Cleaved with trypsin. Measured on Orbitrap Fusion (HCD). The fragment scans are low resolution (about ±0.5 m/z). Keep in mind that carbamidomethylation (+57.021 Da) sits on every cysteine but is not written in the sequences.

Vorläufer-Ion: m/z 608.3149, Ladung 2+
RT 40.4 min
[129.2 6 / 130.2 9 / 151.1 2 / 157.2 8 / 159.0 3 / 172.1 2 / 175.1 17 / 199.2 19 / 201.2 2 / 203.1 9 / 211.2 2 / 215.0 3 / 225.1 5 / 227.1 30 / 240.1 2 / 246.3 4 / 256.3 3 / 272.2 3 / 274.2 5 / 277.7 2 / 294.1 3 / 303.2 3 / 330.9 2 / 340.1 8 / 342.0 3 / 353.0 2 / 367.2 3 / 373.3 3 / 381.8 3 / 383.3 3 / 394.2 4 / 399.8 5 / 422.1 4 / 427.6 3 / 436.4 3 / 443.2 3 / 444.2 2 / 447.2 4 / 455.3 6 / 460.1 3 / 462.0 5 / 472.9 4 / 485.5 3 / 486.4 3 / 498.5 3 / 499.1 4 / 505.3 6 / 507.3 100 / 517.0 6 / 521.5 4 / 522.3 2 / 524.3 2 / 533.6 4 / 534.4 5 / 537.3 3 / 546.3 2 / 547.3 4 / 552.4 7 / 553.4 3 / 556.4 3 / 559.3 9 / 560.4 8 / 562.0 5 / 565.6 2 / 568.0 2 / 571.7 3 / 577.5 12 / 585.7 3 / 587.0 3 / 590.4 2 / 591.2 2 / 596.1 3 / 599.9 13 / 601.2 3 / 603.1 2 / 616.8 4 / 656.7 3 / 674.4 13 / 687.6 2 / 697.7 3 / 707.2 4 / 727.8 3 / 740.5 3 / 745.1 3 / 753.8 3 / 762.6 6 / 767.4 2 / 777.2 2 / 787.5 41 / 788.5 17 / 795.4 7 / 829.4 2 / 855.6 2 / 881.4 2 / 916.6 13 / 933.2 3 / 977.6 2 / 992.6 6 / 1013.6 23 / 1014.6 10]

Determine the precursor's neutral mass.
Neutral mass = 2 × (m/z − 1.00728) = 1214.615 Da.

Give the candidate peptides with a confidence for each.
  TTPEIDGEVVR [confident]

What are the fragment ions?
[(157.2, "y1-H2O"), (175.1, "a2 or y1"), (203.1, "b2"), (256.3, "y2-H2O"), (272.2, "a3"), (274.2, "y2"), (373.3, "y3"), (507.3, "y9++"), (524.3, "b5-H2O"), (559.3, "y5"), (674.4, "y6"), (787.5, "y7"), (788.5, "y7 M+1"), (916.6, "y8"), (1013.6, "y9"), (1014.6, "y9 M+1")]

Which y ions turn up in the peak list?
y2, y3, y5, y6, y7, y8 and y9.

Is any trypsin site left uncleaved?
Zero missed sites.